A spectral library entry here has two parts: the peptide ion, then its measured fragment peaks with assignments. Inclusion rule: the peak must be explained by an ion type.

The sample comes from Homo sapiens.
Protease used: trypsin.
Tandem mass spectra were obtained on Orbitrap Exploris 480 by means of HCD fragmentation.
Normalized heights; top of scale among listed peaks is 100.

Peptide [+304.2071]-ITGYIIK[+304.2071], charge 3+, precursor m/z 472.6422
• 136.076, int 93 immonium Y
• 282.705, int 2 y2++
• 305.214, int 14 tag ion
• 390.303, int 13 a1+
• 418.298, int 30 b1+
• 434.294, int 1 y1-NH3+
• 451.320, int 100 y1+
• 501.335, int 3 b2-H2O+
• 519.346, int 16 b2+
• 548.372, int 4 a3+
• 558.357, int 9 b3-H2O+
• 564.404, int 58 y2+
• 576.367, int 86 b3+
• 677.488, int 5 y3+
• 711.436, int 48 a4+
• 739.431, int 67 b4+
• 824.519, int 3 a5+
• 852.515, int 8 b5+
How sure: 0.95

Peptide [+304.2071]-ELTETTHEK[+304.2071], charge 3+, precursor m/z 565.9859
• 110.071, int 100 immonium H
• 211.119, int 3 internal TH-CO
• 213.087, int 4 internal TE-H2O
• 231.098, int 3 internal TE
• 239.114, int 9 internal TH
• 249.098, int 3 internal HE-H2O
• 267.109, int 7 internal HE
• 305.214, int 13 tag ion
• 359.214, int 20 y3++
• 406.262, int 3 a1+
• 409.738, int 3 y4++
• 434.257, int 23 b1+
• 451.320, int 37 y1+
• 547.341, int 23 b2+
• 562.352, int 7 y2-H2O+
• 580.362, int 48 y2+
• 623.317, int 3 b8++
• 630.378, int 10 b3-H2O+
• 648.389, int 19 b3+
• 717.421, int 18 y3+
• 749.438, int 5 a4+
• 759.421, int 4 b4-H2O+
• 777.431, int 24 b4+
• 818.469, int 7 y4+
• 850.485, int 3 a5+
• 860.468, int 10 b5-H2O+
• 878.478, int 13 b5+
• 919.516, int 3 y5+
• 961.519, int 10 b6-H2O+
• 979.527, int 10 b6+
How sure: 0.99

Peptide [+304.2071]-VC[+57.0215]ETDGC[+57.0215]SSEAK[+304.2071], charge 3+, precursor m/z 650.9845
• 147.076, int 4 internal SS-CO
• 157.061, int 17 internal SS-H2O
• 173.055, int 8 internal DG
• 175.071, int 5 internal SS
• 189.087, int 9 internal TD-CO
• 199.071, int 13 internal TD-H2O
• 217.082, int 22 internal TD
• 218.059, int 5 internal GC[+57.0215]
• 226.163, int 4 y1++
• 274.103, int 5 internal TDG
• 290.080, int 8 internal C[+57.0215]E
• 305.214, int 17 tag ion
• 376.288, int 14 a1+
• 404.282, int 83 b1+
• 451.319, int 83 y1+
• 522.356, int 100 y2+
• 564.313, int 51 b2+
• 633.388, int 13 y3-H2O+
• 665.361, int 10 a3+
• 693.355, int 69 b3+
• 720.420, int 4 y4-H2O+
• 738.431, int 24 y4+
• 766.409, int 5 a4+
• 776.392, int 8 b4-H2O+
• 794.403, int 29 b4+
• 825.463, int 18 y5+
• 909.430, int 34 b5+
• 966.452, int 32 b6+
• 1098.487, int 6 a7+
• 1126.480, int 6 b7+
How sure: 0.99

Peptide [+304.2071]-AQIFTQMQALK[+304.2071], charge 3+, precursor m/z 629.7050
• 120.081, int 100 immonium F
• 212.103, int 4 internal TQ-H2O
• 230.114, int 17 internal TQ
• 231.113, int 14 internal FT-H2O
• 249.123, int 6 internal FT
• 260.106, int 9 internal QM
• 305.214, int 19 tag ion
• 331.144, int 3 internal MQA
• 348.257, int 3 a1+
• 376.252, int 24 b1+
• 451.320, int 74 y1+
• 476.315, int 5 a2+
• 504.310, int 90 b2+
• 564.404, int 43 y2+
• 589.399, int 14 a3+
• 617.394, int 98 b3+
• 635.441, int 33 y3+
• 736.470, int 5 a4+
• 746.473, int 11 y4-NH3+
• 763.502, int 9 y4+
• 764.462, int 34 b4+
• 847.499, int 12 b5-H2O+
• 865.510, int 15 b5+
• 894.540, int 4 y5+
• 975.558, int 4 b6-H2O+
• 993.570, int 11 b6+
How sure: 0.99

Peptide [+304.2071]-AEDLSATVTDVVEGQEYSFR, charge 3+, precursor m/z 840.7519
• 120.081, int 8 immonium F
• 136.076, int 4 immonium Y
• 155.081, int 11 internal AT-H2O
• 158.092, int 7 y1-NH3+
• 173.092, int 5 internal AT
• 173.128, int 17 internal LS-CO
• 175.119, int 28 y1+
• 183.113, int 10 internal LS-H2O
• 186.087, int 9 internal GQ
• 187.108, int 6 internal DV-CO
• 201.123, int 20 internal LS
• 215.103, int 5 internal DV
• 217.082, int 13 internal TD
• 229.118, int 6 internal DL
• 297.119, int 7 internal EGQ-H2O
• 298.140, int 11 internal DLS-H2O
• 305.161, int 7 y2-NH3+
• 315.130, int 10 internal EGQ
• 316.150, int 14 internal DLS
• 322.187, int 9 y2+
• 376.251, int 13 b1+
• 392.193, int 4 y3-NH3+
• 409.219, int 16 y3+
• 505.294, int 14 b2+
• 572.283, int 25 y4+
• 620.321, int 100 b3+
• 701.325, int 12 y5+
• 705.411, int 5 a4+
• 733.405, int 77 b4+
• 802.426, int 40 b5-H2O+
• 820.437, int 48 b5+
• 829.383, int 9 y6+
• 869.380, int 4 y7-NH3+
• 873.463, int 13 b6-H2O+
• 886.405, int 70 y7+
• 891.474, int 39 b6+
• 974.511, int 56 b7-H2O+
• 992.522, int 24 b7+
• 997.437, int 8 y8-H2O+
• 1015.448, int 53 y8+
• 1073.580, int 5 b8-H2O+
• 1114.516, int 49 y9+
• 1213.584, int 19 y10+
• 1307.665, int 9 b10+
• 1328.612, int 16 y11+
• 1429.659, int 23 y12+
How sure: 0.99